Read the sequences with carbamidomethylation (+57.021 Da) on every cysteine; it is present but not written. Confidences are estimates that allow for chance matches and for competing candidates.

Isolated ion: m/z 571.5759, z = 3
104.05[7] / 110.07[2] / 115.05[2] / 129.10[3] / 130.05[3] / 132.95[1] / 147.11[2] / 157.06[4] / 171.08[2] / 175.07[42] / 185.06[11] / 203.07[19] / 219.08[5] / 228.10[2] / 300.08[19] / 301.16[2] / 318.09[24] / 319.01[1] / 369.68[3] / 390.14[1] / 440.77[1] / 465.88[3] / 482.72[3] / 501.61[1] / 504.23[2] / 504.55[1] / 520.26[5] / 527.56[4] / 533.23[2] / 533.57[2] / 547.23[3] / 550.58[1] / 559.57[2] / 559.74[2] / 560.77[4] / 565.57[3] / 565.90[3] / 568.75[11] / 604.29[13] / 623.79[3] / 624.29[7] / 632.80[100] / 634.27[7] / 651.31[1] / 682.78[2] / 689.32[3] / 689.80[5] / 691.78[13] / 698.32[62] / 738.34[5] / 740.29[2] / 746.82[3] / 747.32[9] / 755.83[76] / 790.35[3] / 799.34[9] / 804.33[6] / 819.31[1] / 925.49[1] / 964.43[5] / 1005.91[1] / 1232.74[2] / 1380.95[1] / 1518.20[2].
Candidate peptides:
  DSDMGSRPESMGCRK - high
Modified residues: only the fixed ones | Molecular formula: C64H109N23O26S3 | Theoretical neutral mass: 1711.7076 Da | Mass error: -1.0 ppm | Explained intensity: 84% | Bonds covered: 11 of 14 | Protein match: Thyroglobulin (TG, P01266)
Ions assigned:
* 147.11 = y1
* 520.26 = y4
* 651.31 = y5
* 738.34 = y6
* 369.68 = y6^2+
* 964.43 = y8
* 482.72 = y8^2+
* 560.77 = y9^2+
* 604.29 = y10^2+
* 632.80 = y11^2+
* 698.32 = y12^2+
* 465.88 = y12^3+
* 755.83 = y13^2+
* 504.23 = y13^3+
* 799.34 = y14^2+
* 203.07 = b2
* 318.09 = b3
* 129.10 = y1-H2O
* 623.79 = y11-H2O^2+
* 624.29 = y11-NH3^2+
* 689.32 = y12-H2O^2+
* 689.80 = y12-NH3^2+
* 746.82 = y13-H2O^2+
* 747.32 = y13-NH3^2+
* 790.35 = y14-H2O^2+
* 185.06 = b2-H2O
* 300.08 = b3-H2O
* 175.07 = a2
* 565.57 = p-H2O^3+
* 565.90 = p-NH3^3+
* 219.08 = int. SM
* 301.16 = int. GSR
* 104.05 = immonium M

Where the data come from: Species of origin: Homo sapiens. enzyme=trypsin. The peptide ions were fragmented by HCD.